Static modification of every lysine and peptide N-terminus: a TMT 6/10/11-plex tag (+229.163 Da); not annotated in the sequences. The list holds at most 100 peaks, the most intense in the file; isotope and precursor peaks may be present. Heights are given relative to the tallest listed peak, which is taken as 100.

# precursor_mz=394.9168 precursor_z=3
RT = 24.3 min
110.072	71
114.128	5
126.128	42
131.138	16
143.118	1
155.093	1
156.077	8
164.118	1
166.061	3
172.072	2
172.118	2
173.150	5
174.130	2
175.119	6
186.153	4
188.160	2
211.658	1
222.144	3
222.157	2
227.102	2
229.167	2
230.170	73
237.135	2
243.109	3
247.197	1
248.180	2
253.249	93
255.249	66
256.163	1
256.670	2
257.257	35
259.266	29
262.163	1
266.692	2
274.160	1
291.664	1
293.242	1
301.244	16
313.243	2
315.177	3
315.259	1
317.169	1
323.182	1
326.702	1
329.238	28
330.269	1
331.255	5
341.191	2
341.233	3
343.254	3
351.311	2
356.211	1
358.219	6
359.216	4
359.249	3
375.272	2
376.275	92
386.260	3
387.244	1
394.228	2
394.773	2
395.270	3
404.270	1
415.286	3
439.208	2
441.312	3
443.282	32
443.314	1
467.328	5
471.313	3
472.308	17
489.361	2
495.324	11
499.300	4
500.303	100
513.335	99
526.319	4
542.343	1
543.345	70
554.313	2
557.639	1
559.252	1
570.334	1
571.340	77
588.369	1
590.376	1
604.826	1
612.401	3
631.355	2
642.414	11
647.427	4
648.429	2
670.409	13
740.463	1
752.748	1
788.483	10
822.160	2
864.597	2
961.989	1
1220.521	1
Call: VNGAVHK [0.99]
Molecular formula: C47[13C]8H93N13[15N]2O13; Monoisotopic mass: 1181.7286 Da; Precursor neutral mass: 1181.729 Da; Residues the ladder does not order: none
Peak annotations: 110.072 is H immonium, 126.128 is reporter ion, 131.138 is reporter ion, 172.072 is int(NG), 230.170 is tag ion, 237.135 is int(VH), 243.109 is int(NGA), 301.244 is a1, 329.238 is b1, 359.249 is y1-NH3, 376.275 is y1, 415.286 is a2, 443.282 is b2, 472.308 is a3, 495.324 is y2-H2O, 500.303 is b3, 513.335 is y2, 543.345 is a4, 554.313 is b4-NH3, 571.340 is b4, 612.401 is y3, 642.414 is a5, 670.409 is b5, 740.463 is y5

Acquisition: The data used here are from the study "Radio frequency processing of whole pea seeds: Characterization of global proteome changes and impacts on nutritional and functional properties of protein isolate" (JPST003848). Origin (species): Lathyrus oleraceus subsp. oleraceus. Recorded for this sample: material: seed protein isolate. Proteins were cut into peptides with trypsin. Run on Q Exactive.